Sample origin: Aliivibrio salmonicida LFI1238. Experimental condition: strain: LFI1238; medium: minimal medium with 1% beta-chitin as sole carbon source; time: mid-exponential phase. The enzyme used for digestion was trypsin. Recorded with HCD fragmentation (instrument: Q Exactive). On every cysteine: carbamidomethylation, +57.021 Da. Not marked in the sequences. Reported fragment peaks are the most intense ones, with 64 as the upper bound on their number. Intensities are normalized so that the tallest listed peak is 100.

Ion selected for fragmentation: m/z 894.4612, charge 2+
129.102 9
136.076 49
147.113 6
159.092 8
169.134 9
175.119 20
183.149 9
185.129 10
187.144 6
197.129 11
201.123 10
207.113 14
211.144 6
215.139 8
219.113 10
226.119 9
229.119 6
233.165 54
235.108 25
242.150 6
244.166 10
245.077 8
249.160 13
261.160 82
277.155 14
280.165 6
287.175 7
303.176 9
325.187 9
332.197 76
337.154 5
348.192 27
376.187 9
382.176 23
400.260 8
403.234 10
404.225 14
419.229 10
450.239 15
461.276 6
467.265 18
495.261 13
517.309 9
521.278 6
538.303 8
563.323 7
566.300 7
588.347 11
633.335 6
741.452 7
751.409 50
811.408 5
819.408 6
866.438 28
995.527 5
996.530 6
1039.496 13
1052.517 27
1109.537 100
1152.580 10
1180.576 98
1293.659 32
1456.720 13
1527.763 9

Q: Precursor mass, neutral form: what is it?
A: 1786.908 Da, the result of (m/z minus 1.00728) times 2.

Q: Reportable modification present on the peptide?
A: No.

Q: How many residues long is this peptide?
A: Number of residues: 16.

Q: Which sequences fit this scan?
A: LFAYLAGWDYALTGAR [0.99]

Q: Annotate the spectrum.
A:
136.076 → Y immonium
159.092 → W immonium
175.119 → y1+
185.129 → internal LA
187.144 → internal LT-CO
197.129 → internal LT-H2O
207.113 → internal AY-CO
215.139 → internal LT
219.113 → internal FA
233.165 → a2+
235.108 → internal AY
242.150 → internal LAG
249.160 → internal YL-CO
261.160 → b2+
277.155 → internal YL
303.176 → y3+
332.197 → b3+
348.192 → internal AYL
382.176 → internal FAY
404.225 → y4+
419.229 → internal AYLA
467.265 → a4+
495.261 → b4+
517.309 → y5+
588.347 → y6+
751.409 → y7+
866.438 → y8+
1052.517 → y9+
1109.537 → y10+
1180.576 → y11+
1293.659 → y12+
1456.720 → y13+
1527.763 → y14+

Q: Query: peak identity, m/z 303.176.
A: m/z 303.176: y3+, the last 3 residues (GAR), charge 1+.

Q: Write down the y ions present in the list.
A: y1, y3, y4, y5, y6, y7, y8, y9, y10, y11, y12, y13 and y14.

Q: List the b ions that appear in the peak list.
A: b2, b3 and b4.

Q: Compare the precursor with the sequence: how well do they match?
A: Referenced to the computed m/z of 894.4594, the error is +2.0 ppm.